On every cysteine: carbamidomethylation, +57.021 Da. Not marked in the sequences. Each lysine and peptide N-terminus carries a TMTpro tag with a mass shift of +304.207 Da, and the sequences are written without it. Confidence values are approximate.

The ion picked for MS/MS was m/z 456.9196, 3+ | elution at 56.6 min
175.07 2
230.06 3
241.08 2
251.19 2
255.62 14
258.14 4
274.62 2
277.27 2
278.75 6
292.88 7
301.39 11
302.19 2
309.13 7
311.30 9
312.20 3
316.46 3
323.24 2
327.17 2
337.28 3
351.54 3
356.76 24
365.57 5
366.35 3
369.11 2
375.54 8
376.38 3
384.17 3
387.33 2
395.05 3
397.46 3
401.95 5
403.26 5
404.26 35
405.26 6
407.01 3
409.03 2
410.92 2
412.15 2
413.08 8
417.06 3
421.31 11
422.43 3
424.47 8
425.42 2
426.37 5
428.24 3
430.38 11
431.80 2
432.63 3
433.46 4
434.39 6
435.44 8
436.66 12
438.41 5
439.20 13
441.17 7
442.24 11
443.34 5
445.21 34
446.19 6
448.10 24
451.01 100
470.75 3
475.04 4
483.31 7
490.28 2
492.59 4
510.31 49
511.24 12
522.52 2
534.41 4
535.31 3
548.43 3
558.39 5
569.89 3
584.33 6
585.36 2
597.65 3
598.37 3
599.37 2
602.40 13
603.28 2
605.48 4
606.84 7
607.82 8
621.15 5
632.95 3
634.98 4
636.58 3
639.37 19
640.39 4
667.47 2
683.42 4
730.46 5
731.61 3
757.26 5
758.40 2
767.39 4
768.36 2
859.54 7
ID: VPTQEPTHR
Confidence in the match: 0.99
Could also be: none close
Modifications: only the fixed ones | Calculated mass: 1367.7482 Da | Error: -8.2 ppm | Intensity explained: 45% | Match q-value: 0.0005 | Taxon: Homo sapiens
Fragment assignments:
ion	m/z
y4++	255.62
y5-H2O++	311.30
b4-H2O++	356.76
b1	404.26
b1 13C	405.26
b5-H2O++	421.31
b5++	430.38
precursor-H2O+++	451.01
y4	510.31
y4 13C	511.24
b3	602.40
b3 13C	603.28
y5	639.37
y5 13C	640.39
b4	730.46
y6	767.39
b5	859.54

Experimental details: Organism(s): Homo sapiens. Experimental condition: strain: HEK293A; material: cells; extract: streptavidin pulldown of biotinylated proteins; multiplexed conditions: Galphaq(Q209L)-TurboID, Galphaq(wild type)-TurboID, TurboID-CaaX control. Proteins were subjected to digestion with trypsin. Acquisition: CID on Orbitrap Fusion. Low-resolution MS/MS; allow 0.5 m/z on fragment masses.